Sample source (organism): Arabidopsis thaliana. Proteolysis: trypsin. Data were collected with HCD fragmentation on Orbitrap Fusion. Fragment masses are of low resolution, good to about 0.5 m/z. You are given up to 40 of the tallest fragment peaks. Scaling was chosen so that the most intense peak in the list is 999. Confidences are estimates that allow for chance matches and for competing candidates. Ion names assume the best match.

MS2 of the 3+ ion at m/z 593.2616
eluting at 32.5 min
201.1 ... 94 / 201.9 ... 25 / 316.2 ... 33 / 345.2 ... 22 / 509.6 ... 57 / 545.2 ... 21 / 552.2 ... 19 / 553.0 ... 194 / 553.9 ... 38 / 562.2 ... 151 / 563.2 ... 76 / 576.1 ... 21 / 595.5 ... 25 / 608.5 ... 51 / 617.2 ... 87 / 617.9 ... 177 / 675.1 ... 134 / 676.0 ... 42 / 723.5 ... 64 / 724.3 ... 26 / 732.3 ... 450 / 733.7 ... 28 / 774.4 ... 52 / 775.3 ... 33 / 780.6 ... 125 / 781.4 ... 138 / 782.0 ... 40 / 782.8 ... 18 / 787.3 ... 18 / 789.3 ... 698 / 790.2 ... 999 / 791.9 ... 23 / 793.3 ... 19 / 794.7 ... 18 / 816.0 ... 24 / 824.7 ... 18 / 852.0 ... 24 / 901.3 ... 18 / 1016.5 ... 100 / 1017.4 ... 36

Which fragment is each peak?
b(2)	201.1
b(3)	316.2
y(9)²⁺	553.0
y(4)	562.2
y(4) M+1	563.2
y(10)²⁺	617.2
y(11)²⁺	675.1
y(12)²⁺	732.3
y(6)	774.4
y(6) M+1	775.3
y(13)-H2O²⁺ or y(13)-NH3²⁺	780.6
y(13)²⁺	789.3

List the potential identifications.
SLDNDESSRPDWSNR (confident, 99%)

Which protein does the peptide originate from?
Transcriptional regulator family protein (At1g29220, F4HZY1), residues 90 to 104 (not unique: other genes encoding it, 1).

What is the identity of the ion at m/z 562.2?
What appears at m/z 562.2 is y(4), namely the last 4 residues (WSNR), charge 1+.

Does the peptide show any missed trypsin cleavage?
Missed cleavages: none.

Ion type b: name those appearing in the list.
b2 and b3.